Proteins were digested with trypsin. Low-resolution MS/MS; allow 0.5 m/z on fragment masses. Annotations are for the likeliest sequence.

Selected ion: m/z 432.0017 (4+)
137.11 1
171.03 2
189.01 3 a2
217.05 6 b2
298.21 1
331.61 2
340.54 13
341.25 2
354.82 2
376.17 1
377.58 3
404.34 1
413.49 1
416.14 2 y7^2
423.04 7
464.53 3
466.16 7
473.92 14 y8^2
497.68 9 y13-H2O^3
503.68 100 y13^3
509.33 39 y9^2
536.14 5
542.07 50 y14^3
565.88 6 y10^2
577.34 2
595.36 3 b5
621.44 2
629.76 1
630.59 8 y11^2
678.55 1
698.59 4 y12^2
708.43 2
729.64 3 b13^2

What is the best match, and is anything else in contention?
1. TDIK(+8)EIADK(+8)IEQGIK(+8)	99%

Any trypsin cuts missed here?
No site was missed.

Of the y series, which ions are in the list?
y7, y8, y9, y10, y11, y12, y13 and y14.

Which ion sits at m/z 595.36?
The signal at m/z 595.36 is annotated b5: the first 5 residues (TDIKE), charge 1+.